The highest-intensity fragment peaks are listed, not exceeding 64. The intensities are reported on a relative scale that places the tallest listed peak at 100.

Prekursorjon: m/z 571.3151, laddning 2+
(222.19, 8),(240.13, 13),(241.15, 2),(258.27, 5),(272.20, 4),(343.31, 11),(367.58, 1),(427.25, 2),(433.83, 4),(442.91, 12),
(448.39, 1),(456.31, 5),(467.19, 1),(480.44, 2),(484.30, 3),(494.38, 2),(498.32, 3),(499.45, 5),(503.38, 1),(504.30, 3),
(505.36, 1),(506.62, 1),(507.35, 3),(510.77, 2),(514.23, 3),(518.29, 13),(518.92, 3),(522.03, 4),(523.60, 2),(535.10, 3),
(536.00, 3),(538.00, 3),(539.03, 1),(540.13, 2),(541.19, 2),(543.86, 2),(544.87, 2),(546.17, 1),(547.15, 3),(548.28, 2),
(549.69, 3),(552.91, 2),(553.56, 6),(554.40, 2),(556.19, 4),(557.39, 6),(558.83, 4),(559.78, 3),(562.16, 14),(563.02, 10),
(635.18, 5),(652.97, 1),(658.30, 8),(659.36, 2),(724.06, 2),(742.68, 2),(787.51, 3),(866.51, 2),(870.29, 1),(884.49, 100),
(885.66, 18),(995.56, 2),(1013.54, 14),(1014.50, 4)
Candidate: KEPETTIAPR
P(correct): 99%
Chemical formula: C49H84N14O17; Calculated monoisotopic mass: 1140.6139 Da; Precursor error: +1.5 ppm; Explained intensity: 59%; Bond coverage: 7 of 9; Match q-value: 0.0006; Protein match: Os08g0530200 protein (Os08g0530200, Q6ZJ74); Taxon: Oryza sativa; Order not shown by the fragments: T6-I7, P9-R10
Assignments:
ion	m/z
y2	272.20
y3	343.31
y5	557.39
y7	787.51
y8	884.49
y8(2+)	442.91
y9	1013.54
y9(2+)	507.35
b2	258.27
b4	484.30
y8-H2O	866.51
y9-H2O	995.56
b2-H2O	240.13
b4-NH3	467.19
precursor-H2O(2+)	562.16
y8 13C	885.66
y9 13C	1014.50

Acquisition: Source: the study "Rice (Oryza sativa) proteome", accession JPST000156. Taxon: Oryza sativa. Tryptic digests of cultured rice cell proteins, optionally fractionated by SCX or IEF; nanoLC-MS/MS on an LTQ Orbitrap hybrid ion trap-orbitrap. The peptides result from digestion with trypsin. Spectra from LTQ Orbitrap. Fragment masses are of low resolution, good to about 0.5 m/z.